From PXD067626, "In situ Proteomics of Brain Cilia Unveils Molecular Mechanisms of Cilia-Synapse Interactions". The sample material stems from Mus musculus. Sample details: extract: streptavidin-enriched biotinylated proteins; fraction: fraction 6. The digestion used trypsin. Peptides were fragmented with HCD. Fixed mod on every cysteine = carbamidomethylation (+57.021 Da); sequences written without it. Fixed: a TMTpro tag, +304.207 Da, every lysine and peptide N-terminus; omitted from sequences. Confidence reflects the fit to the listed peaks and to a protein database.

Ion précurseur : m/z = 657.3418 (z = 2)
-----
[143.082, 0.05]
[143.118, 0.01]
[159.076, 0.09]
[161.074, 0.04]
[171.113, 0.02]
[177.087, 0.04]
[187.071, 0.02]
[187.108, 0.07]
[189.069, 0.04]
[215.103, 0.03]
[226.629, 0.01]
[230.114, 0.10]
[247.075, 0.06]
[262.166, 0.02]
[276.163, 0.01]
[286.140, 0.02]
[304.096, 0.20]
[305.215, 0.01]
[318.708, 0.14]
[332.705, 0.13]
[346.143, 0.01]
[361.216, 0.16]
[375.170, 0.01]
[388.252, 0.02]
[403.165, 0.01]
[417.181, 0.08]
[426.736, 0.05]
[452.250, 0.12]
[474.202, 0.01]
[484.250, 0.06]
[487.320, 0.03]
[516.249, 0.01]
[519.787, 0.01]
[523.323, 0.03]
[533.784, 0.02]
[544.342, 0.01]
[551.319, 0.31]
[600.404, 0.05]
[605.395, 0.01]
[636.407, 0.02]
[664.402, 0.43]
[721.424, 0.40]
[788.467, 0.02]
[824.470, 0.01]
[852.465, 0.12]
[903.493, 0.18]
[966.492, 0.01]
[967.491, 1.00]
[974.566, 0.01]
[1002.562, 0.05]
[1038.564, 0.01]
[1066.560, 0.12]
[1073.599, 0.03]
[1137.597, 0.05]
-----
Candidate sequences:
* M(ox)VIGMDVAAS | 0.99
Mods: oxidation on M1
Calculated monoisotopic mass: 1312.6692 Da
Mass error: -0.1 ppm
Matched intensity: 84%
Bonds covered: 8 of 9
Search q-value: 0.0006
Source protein: Gamma-enolase (Eno2, P17183)
Organism: Mus musculus
Order not shown by the fragments: A9-S10
Interpreted peaks: int. AA = 143.08; int. IG-28 = 143.12; y2-18 = 159.08; int. GM-28 = 161.07; int. IG = 171.11; y2 = 177.09; int. DV-28 = 187.11; int. GM = 189.07; int. DV = 215.10; y3-18 = 230.11; int. MD = 247.08; int. DVA = 286.14; int. GMD = 304.10; cleaved tag = 305.22; int. MDV = 346.14; int. GMDV = 403.17; int. IGMD = 417.18; b1 = 452.25; b2-64 = 487.32; a2 = 523.32; b2 = 551.32; b3-64 = 600.40; a3 = 636.41; b3 = 664.40; b4 = 721.42; b5-64 = 788.47; a5 = 824.47; b5 = 852.47; b6-64 = 903.49; b6 = 967.49; b7-64 = 1002.56; a7 = 1038.56; b7 = 1066.56; b8-64 = 1073.60; b8 = 1137.60